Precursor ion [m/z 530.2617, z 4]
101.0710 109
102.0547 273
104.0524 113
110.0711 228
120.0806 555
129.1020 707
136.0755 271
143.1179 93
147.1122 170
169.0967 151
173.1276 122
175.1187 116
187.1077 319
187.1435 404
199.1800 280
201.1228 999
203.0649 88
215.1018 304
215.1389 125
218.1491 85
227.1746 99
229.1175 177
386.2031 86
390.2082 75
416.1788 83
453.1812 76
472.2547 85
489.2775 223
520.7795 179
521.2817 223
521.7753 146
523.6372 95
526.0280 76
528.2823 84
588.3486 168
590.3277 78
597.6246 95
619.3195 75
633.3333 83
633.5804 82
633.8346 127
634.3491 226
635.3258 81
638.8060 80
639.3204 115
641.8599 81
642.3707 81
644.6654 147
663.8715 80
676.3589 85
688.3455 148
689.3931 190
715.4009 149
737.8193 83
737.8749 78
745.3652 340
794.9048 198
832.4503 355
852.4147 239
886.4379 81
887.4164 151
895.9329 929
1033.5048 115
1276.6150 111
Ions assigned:
147.1122 → y1 +K
218.1491 → y2 +A
528.2823 → y4 +YF
386.2031 → y6^2 +DK
886.4379 → y7 +D
1033.5048 → y8 +F
1276.6150 → y10 +DK
638.8060 → y10^2
688.3455 → y11^2 +V
745.3652 → y12^2 +N
794.9048 → y13^2 +V
852.4147 → y14^2 +D
895.9329 → y15^2 +S
597.6246 → y15^3
635.3258 → y16^3 +I
215.1018 → b2 +VD
129.1020 → y1-18
201.1228 → y2-17
887.4164 → y15-17^2
187.1077 → a2
203.0649 → internal-SD
229.1175 → internal-DI
416.1788 → internal-SDVN
120.0806 → imm. F
136.0755 → imm. Y
Likeliest peptide: VDISDVNVDKFDDKYFAK (prob. 90%)
PTMs: none
Explained intensity: 54%
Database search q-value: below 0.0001
Measured neutral mass: 2117.018 Da

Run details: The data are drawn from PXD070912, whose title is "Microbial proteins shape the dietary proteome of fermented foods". Conditions of this sample: material: tempeh; extract: SDS lysate, S-Trap tryptic peptides. Digestion enzyme: trypsin. Mass spectrometer: Orbitrap Exploris 480. Fragmentation method: HCD.